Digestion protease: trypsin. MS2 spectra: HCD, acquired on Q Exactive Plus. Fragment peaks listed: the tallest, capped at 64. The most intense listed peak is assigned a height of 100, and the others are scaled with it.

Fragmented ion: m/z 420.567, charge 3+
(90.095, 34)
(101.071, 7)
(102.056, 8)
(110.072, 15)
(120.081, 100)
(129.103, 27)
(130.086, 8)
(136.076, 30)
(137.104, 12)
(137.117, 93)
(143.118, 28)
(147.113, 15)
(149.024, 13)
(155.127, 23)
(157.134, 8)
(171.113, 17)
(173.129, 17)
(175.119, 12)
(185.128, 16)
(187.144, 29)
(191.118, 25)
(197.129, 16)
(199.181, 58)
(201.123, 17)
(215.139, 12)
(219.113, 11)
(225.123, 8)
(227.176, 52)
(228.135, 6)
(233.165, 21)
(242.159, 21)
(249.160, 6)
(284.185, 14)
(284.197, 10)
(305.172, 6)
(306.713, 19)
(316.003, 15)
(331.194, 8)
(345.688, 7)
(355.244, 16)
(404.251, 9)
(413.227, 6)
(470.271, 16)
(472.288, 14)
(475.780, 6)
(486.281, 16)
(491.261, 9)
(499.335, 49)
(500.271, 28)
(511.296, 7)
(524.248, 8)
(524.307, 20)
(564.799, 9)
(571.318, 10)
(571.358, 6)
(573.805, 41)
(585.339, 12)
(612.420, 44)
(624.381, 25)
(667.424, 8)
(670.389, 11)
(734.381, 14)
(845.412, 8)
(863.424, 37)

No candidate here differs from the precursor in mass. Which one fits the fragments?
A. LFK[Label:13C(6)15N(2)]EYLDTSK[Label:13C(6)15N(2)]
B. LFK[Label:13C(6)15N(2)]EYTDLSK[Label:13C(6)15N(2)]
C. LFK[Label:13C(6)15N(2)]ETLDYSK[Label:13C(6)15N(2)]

It is B, LFK[Label:13C(6)15N(2)]EYTDLSK[Label:13C(6)15N(2)]. Matched b and y ions by option: 7 for A, 9 for B and 6 for C.

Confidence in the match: 0.99
Marked peaks: 155.127 -> y1; 242.159 -> y2; 355.244 -> y3; 470.271 -> y4; 571.318 -> y5; 734.381 -> y6; 863.424 -> y7; 500.271 -> y8(2+); 573.805 -> y9(2+); 137.117 -> y1-H2O; 845.412 -> y7-H2O; 491.261 -> y8-H2O(2+); 564.799 -> y9-H2O(2+); 233.165 -> a2; 413.227 -> FK[Label:13C(6)15N(2)]E internal; 102.056 -> immonium E; 120.081 -> immonium F; 136.076 -> immonium Y